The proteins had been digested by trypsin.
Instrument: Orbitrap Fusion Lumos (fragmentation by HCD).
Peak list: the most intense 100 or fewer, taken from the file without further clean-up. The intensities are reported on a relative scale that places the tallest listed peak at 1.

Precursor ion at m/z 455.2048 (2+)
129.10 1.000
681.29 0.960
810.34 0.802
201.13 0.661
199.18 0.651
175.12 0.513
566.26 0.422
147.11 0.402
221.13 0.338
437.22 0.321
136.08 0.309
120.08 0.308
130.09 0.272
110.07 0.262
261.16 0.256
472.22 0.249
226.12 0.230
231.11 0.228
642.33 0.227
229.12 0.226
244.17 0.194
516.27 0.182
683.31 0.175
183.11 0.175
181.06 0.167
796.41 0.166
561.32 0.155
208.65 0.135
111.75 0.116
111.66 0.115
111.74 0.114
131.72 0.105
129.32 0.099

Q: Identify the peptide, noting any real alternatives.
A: VEDEFDR (99%)

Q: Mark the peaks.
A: y1 175.12; y3 437.22; y4 566.26; y5 681.29; y6 810.34; b2 229.12; a2 201.13; Imm-F 120.08

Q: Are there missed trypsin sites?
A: Count: 0.